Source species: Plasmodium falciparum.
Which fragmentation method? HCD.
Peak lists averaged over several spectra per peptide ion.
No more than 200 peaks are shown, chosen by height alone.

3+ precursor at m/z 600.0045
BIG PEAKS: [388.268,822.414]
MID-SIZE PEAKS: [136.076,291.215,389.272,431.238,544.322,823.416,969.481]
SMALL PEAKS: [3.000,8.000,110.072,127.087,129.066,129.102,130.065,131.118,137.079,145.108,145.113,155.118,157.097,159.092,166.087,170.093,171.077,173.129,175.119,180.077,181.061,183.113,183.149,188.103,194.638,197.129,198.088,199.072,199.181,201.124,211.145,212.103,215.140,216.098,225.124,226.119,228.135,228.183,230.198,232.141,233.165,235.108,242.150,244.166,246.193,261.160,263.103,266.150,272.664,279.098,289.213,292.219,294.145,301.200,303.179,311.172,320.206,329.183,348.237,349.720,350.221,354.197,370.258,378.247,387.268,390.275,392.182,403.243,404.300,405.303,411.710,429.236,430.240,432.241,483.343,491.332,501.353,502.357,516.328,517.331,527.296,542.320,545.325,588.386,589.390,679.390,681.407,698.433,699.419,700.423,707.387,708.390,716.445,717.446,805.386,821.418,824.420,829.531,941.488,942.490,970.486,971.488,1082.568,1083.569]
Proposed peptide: (itraq4)-SAQLYDFIQSLPK(itraq4)
Est. probability: 0.99
Not ruled out: none close
Theoretical neutral mass: 1796.9916 Da
Cleavages seen: 12 of 12
Order not shown by the fragments: none
Identified fragments:
  136.076 immonium Y
  137.079 immonium Y M+1
  145.108 intact tag
  173.129 internal SL-CO
  183.113 internal SL-H2O
  183.149 internal LP-CO
  188.103 internal QS-CO
  194.638 y2++
  198.088 internal QS-H2O
  201.124 internal SL
  211.145 internal LP
  216.098 internal QS
  232.141 b1+
  233.165 internal FI-CO
  235.108 internal DF-CO
  242.150 internal QL
  261.160 internal FI
  263.103 internal DF
  279.098 internal YD
  291.215 y1+
  292.219 y1+ M+1
  303.179 b2+
  311.172 internal IQS-H2O
  329.183 internal IQS
  349.720 y5-H2O++
  350.221 y5-H2O++ M+1
  370.258 y2-H2O+
  388.268 y2+
  389.272 y2+ M+1
  390.275 y2+ M+2
  392.182 internal LYD
  403.243 a3+
  431.238 b3+
  432.241 b3+ M+1
  483.343 y3-H2O+
  501.353 y3+
  502.357 y3+ M+1
  516.328 a4+
  517.331 a4+ M+1
  527.296 b4-NH3+
  544.322 b4+
  545.325 b4+ M+1
  588.386 y4+
  589.390 y4+ M+1
  679.390 a5+
  698.433 y5-H2O+
  699.419 y5-NH3+
  700.423 y5-NH3+ M+1
  707.387 b5+
  708.390 b5+ M+1
  716.445 y5+
  717.446 y5+ M+1
  805.386 b6-NH3+
  822.414 b6+
  823.416 b6+ M+1
  824.420 b6+ M+2
  829.531 y6+
  941.488 a7+
  942.490 a7+ M+1
  969.481 b7+
  970.486 b7+ M+1
  971.488 b7+ M+2
  1082.568 b8+
  1083.569 b8+ M+1